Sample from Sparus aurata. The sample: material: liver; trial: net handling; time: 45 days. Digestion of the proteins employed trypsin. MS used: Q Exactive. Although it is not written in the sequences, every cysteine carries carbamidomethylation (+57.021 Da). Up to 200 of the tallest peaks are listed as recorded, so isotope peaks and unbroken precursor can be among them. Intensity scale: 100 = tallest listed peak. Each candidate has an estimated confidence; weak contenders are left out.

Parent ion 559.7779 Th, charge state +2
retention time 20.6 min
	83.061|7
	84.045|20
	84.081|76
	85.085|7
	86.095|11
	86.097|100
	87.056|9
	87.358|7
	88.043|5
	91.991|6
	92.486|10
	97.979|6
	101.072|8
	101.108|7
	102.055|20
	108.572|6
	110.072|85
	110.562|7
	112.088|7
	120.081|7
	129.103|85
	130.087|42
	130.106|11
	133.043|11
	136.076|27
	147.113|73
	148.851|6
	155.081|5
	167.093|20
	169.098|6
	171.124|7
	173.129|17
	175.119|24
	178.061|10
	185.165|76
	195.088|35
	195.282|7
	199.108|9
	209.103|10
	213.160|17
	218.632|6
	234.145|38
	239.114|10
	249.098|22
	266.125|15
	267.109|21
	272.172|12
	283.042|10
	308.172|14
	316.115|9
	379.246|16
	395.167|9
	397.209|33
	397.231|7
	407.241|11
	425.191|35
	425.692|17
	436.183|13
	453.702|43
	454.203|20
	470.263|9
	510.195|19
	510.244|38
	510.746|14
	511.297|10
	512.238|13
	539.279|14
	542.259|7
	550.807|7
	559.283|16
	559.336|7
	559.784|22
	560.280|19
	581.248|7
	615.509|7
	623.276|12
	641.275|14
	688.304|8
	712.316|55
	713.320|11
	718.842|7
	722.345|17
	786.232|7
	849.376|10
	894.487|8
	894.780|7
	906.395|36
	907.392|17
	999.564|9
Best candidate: VLGHAEDYSK, very high, 99%
Modified residues: none
Chemical formula: C49H75N13O17
Error: +0.8 ppm
Cleavages seen: 9 of 9
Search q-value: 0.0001
From protein: Very-long-chain (3R)-3-hydroxyacyl-CoA dehydratase (HACD2, A0A671X5E6)
Position in protein: 270-279
Organism: Sparus aurata
Neutral mass: 1117.541 Da
Order not fixed by the main ion series: none
Ion assignments:
ion	m/z
imm E-H2O	84.045
imm K-NH3	84.081
imm K-NH3 13C	85.085
imm L/I	86.097
imm K	101.108
imm E	102.055
imm H	110.072
y(1)-H2O+	129.103
y(1)-NH3+	130.087
y(1)-H2O+ 13C	130.106
imm Y	136.076
y(1)+	147.113
internal GH-CO	167.093
a(2)+	185.165
internal GH	195.088
internal HA	209.103
b(2)+	213.160
y(2)+	234.145
internal GHA	266.125
internal LGH	308.172
internal AED	316.115
a(4)+	379.246
internal GHAE	395.167
y(3)+	397.209
b(4)+	407.241
y(7)++	425.191
y(7)++ 13C	425.692
y(8)++	453.702
y(8)++ 13C	454.203
y(9)++	510.244
y(9)++ 13C	510.746
y(4)+	512.238
y(5)+	641.275
y(6)+	712.316
y(6)+ 13C	713.320
b(7)+	722.345
y(7)+	849.376
y(8)+	906.395
y(8)+ 13C	907.392